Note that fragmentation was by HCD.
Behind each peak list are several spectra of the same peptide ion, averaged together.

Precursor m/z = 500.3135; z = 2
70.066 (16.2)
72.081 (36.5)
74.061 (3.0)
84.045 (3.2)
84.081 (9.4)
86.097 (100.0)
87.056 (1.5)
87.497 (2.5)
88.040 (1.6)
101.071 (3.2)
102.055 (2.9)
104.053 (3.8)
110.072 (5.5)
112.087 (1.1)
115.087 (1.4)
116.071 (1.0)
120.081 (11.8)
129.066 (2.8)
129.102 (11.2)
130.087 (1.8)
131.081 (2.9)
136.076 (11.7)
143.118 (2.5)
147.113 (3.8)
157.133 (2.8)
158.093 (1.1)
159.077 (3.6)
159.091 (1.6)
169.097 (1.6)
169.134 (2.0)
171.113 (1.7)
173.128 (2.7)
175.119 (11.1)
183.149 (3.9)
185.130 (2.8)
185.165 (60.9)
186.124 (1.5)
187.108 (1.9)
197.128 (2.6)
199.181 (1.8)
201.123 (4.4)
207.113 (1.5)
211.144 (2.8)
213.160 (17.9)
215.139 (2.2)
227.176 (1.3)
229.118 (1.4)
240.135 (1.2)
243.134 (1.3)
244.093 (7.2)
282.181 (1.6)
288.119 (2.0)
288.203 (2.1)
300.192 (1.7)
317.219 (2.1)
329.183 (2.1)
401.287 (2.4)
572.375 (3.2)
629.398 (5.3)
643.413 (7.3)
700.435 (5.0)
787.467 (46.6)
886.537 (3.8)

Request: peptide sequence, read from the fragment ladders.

For the precursor at m/z 500.3135 in charge state 2+, the neutral mass is 998.612 Da.

y series, reading in from the C-terminus, initial value water plus a proton (19.018):
y1 175.119: +156.101 = R
y2 288.203: +113.084 = L/I
y3 401.287: +113.084 = L/I
y5 629.398: +228.111 = a gap that fits D + L/I, or E + V, or M + P (order open)
y6 700.435: +71.037 = A
y7 787.467: +87.032 = S
y8 886.537: +99.070 = V
Going from the last y ion to the whole peptide (MH+): 113.08 = L/I

b ions: N-terminus first, starting mass one proton (1.007):
b2 213.160: +212.153 = a gap that fits L/I + V (order open)
b3 300.192: +87.032 = S

Together the steps give LVSA{228.111}LLR, with each open stretch written as its mass. Read L as L or I.

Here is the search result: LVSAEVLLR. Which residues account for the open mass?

228.111 = EV (calculated 228.111)
The peptide's calculated mass is 998.612 Da.

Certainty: 0.99
Fragment ions:
175.12  y1
288.20  y2
401.29  y3
629.40  y5
700.44  y6
787.47  y7
886.54  y8
213.16  b2
300.19  b3
158.09  y1-NH3
282.18  b3-H2O
185.17  a2
131.08  int. SA-CO
159.08  int. SA
169.10  int. VS-H2O
187.11  int. VS
199.18  int. LL-CO
201.12  int. EV-CO
227.18  int. LL
229.12  int. EV
288.12  int. SAE
72.08  V immonium
84.05  E-H2O immonium
86.10  L/I immonium
102.06  E immonium
112.09  R-NH3 immonium